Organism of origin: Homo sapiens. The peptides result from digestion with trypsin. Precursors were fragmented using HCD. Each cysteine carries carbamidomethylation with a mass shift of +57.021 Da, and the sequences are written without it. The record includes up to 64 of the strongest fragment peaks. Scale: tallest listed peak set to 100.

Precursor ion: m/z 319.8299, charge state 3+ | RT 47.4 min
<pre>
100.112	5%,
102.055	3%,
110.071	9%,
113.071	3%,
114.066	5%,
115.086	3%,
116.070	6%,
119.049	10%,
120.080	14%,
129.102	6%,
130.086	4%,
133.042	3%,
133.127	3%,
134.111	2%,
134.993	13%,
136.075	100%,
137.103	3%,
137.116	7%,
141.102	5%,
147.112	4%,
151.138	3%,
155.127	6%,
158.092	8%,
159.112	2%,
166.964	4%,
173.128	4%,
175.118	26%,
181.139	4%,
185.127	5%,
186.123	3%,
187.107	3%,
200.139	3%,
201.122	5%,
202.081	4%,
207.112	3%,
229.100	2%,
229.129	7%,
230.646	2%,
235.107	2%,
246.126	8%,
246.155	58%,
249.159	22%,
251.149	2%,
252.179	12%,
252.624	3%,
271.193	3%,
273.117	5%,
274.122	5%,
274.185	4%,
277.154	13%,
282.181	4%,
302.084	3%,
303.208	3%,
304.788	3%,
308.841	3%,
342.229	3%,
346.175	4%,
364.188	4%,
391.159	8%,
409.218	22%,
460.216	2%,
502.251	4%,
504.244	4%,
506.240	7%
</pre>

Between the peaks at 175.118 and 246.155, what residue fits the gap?
It works out to 71.037, which fits alanine (A) (residue mass 71.037).

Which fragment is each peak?
136.075 imm Y, 158.092 y1-NH3, 173.128 LS-CO internal, 175.118 y1, 201.122 LS internal, 202.081 SN internal, 207.112 AY-CO internal, 229.129 y2-NH3, 235.107 AY internal, 246.155 y2, 249.159 a2, 273.117 SNA internal, 277.154 b2, 346.175 b3-H2O, 364.188 b3, 409.218 y3, 460.216 b4-H2O

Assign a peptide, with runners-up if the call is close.
YLSNAYAR (prob. 0.95)

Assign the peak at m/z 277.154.
m/z: 277.154 | Ion: b2 | Description: the first 2 residues (YL), charge 1+